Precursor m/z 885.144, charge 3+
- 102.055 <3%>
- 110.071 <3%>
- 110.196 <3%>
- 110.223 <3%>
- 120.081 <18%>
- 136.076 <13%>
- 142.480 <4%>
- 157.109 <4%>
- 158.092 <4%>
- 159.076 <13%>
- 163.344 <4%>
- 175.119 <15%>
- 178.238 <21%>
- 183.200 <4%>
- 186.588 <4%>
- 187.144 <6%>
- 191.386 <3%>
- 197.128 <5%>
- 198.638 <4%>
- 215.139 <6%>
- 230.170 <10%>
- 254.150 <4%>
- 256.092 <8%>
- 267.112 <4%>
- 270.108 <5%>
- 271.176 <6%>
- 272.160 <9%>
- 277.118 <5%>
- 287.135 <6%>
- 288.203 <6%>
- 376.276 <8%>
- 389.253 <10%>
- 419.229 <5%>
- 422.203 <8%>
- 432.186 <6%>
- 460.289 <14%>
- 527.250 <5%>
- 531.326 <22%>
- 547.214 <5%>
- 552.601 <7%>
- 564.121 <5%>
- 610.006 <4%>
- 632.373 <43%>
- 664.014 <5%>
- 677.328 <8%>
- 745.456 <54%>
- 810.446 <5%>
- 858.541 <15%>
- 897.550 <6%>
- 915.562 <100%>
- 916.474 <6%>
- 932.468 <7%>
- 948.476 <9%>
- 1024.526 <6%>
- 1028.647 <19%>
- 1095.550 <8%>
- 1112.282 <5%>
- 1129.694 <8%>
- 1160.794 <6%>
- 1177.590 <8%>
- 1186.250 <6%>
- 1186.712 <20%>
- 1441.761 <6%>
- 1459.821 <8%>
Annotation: 175.119 y1, 288.203 y2, 389.253 y3, 460.289 y4, 531.326 y5, 632.373 y6, 745.456 y7, 858.541 y8, 915.562 y9, 1028.647 y10, 1129.694 y11, 1186.712 y12, 1459.821 y15, 159.076 b2, 287.135 b4, 677.328 b7, 948.476 b10, 1095.550 b11, 157.109 y1-H2O, 158.092 y1-NH3, 271.176 y2-NH3, 897.550 y9-H2O, 432.186 b5-H2O, 547.214 b6-NH3, 1177.590 b12-NH3, 187.144 LT-CO internal, 197.128 LT-H2O internal, 215.139 LT internal, 254.150 LTG-H2O internal, 272.160 LTG internal, 419.229 TGLF internal, 102.055 Imm-E, 120.081 Imm-F, 136.076 Imm-Y
Proposed peptide: SAAGYNLTGLFVGSEGTLGLITAATLR
ID confidence: high
Elemental formula: C118H193N31O38; Theoretical neutral mass: 2652.4123 Da; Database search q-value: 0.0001; Organism: Felis catus

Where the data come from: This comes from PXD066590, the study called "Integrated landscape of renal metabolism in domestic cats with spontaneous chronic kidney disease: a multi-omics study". The sample was prepared from Felis catus. Sample details: material: kidney medulla. Digestion of the proteins employed trypsin. Instrument: Orbitrap Fusion Lumos.